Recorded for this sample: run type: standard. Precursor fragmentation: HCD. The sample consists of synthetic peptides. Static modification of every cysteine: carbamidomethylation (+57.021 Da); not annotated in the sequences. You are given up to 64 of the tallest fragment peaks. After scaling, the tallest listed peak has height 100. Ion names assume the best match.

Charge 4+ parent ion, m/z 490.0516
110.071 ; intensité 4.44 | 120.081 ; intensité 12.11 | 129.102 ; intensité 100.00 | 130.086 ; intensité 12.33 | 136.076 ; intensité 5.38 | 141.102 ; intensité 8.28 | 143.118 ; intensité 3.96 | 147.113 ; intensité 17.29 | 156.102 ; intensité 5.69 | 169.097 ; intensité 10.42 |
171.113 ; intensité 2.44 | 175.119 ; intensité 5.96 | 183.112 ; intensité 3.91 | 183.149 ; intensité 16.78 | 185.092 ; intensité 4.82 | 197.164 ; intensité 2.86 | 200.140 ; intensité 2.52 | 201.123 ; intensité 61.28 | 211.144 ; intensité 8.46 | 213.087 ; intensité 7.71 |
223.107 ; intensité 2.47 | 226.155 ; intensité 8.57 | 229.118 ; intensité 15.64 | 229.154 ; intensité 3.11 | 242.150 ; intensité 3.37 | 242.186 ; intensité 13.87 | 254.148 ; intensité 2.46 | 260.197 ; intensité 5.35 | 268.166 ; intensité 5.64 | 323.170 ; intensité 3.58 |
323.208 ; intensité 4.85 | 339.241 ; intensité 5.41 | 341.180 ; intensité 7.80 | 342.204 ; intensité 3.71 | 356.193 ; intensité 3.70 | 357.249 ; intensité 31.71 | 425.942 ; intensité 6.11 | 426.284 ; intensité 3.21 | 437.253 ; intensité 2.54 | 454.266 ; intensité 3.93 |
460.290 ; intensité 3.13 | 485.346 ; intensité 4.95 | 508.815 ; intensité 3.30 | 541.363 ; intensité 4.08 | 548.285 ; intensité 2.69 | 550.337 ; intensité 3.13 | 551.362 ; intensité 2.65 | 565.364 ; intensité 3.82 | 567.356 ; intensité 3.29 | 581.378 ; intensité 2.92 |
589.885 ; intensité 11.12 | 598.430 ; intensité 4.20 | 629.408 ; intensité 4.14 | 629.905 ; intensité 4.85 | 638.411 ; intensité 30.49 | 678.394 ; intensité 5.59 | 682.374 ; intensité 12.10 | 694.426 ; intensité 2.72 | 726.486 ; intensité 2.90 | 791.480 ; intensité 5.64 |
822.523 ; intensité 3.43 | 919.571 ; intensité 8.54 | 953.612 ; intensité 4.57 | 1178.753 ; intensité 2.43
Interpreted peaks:
y1-H2O 129.102
y1-NH3 130.086
y1 147.113
internal-PL-CO 183.149
internal-PD-CO 185.092
a2 201.123
internal-PL 211.144
internal-PD 213.087
internal-KP 226.155
b2 229.118
internal-LQ 242.150
y2-H2O 242.186
y2 260.197
internal-PPK 323.208
y3-H2O 339.241
internal-KPD 341.180
b3 342.204
internal-NLQ 356.193
y3 357.249
y11(3+) 425.942
internal-PPKN 437.253
internal-IKPD 454.266
y4 485.346
y9(2+) 541.363
internal-PPKNL 550.337
b5 567.356
y10-NH3(2+) 581.378
y10(2+) 589.885
y5 598.430
y11-NH3(2+) 629.905
y11(2+) 638.411
internal-PPKNLQ 678.394
b6 682.374
internal-PKNLQL 694.426
y6 726.486
y8 953.612
y10 1178.753
Candidates:
1. DIIKPDPPKNLQLKPLK: near certain
Calculated mass: 1956.1772 Da; Mass error: +0.1 ppm; Intensity explained: 78%; Observed mass: 1956.177 Da; Stretches of unproven order: D1-I2, K4-P5, N10-L11